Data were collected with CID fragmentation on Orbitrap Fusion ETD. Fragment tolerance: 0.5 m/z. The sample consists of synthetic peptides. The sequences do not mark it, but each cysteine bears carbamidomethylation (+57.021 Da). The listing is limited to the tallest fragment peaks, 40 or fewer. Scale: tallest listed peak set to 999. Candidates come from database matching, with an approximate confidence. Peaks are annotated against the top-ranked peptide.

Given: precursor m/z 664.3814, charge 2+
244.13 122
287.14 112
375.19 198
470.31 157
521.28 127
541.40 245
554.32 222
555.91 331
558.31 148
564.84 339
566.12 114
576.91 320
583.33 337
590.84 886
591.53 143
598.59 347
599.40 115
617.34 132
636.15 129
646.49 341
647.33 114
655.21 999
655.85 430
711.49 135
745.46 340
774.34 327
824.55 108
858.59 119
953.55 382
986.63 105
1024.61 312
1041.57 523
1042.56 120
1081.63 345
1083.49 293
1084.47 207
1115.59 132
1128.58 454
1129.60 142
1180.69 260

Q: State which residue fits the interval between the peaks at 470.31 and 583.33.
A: Gap 113.02: leucine or isoleucine (L/I), residue mass 113.08.

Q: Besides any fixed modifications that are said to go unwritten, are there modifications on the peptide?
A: No modification to report.

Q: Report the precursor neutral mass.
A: 1326.748 Da; that is (m/z − 1.00728) times 2.

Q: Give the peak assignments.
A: 375.19 y4, 617.34 y6 +LE, 745.46 y7 +K, 858.59 y8 +L, 986.63 y9 +Q, 1115.59 y10 +E, 558.31 y10++, 470.31 b4, 583.33 b5 +L, 711.49 b6 +K, 824.55 b7 +L, 953.55 b8 +E, 1024.61 b9 +A, 1081.63 b10 +G, 541.40 b10++, 1180.69 b11 +V, 590.84 b11++, 287.14 y3-NH3, 655.21 parent-H2O++

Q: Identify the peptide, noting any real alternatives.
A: LVEQLKLEAGVE
Confidence: 99%